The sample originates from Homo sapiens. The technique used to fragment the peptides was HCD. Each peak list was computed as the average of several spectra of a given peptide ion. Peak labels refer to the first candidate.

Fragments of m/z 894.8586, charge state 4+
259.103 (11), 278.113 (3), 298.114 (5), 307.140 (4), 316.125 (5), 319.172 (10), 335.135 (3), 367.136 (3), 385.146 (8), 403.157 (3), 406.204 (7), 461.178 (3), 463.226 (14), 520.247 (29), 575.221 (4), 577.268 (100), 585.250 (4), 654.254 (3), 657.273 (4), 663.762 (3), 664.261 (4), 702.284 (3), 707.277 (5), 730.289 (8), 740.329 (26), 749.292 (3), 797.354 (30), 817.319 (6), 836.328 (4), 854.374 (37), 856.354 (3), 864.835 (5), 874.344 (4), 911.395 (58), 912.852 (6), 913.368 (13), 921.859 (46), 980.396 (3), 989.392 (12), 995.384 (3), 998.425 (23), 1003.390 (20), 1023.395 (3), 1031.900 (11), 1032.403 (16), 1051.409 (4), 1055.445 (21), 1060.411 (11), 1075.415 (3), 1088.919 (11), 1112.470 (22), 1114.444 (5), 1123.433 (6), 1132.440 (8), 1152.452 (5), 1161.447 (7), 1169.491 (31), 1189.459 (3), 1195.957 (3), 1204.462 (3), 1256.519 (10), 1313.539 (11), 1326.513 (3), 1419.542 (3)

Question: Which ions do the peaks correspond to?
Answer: int GGGS (259.10) | b3+ (278.11) | a4+ (307.14) | int SGGN (316.13) | y3+ (319.17) | b4+ (335.14) | y4+ (406.20) | b6-H2O+ (461.18) | y5+ (463.23) | y6+ (520.25) | b8-H2O+ (575.22) | y7+ (577.27) | y15++ (585.25) | y17++ (657.27) | b17++ (663.76) | b17++ isotope (664.26) | a9+ (702.28) | b18++ (707.28) | b9+ (730.29) | y8+ (740.33) | y20-NH3++ (749.29) | y9+ (797.35) | b10+ (817.32) | b22++ (836.33) | y10+ (854.37) | b23++ (864.84) | b11+ (874.34) | y11+ (911.40) | b24-H2O++ (912.85) | b24++ (921.86) | y12+ (998.43) | b25++ (1003.39) | b26-NH3++ (1023.40) | b26++ (1031.90) | b26++ isotope (1032.40) | b27-H2O++ (1051.41) | y13+ (1055.45) | b27++ (1060.41) | b14+ (1075.42) | b28++ (1088.92) | y14+ (1112.47) | b29-H2O++ (1123.43) | b15+ (1132.44) | y15-NH3+ (1152.45) | y15+ (1169.49) | b16+ (1189.46) | b31-NH3++ (1195.96) | b31++ (1204.46) | y16+ (1256.52) | y17+ (1313.54) | b17+ (1326.51)

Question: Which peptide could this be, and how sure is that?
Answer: YGGGSGGGHSGGSGGGHSGGSGGNYGGGSGSGGGSGGGYGGGSGSR
Reliability: 0.99

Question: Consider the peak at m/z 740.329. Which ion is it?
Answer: The m/z 740.329 peak is y8+, meaning the last 8 residues (YGGGSGSR), charge 1+.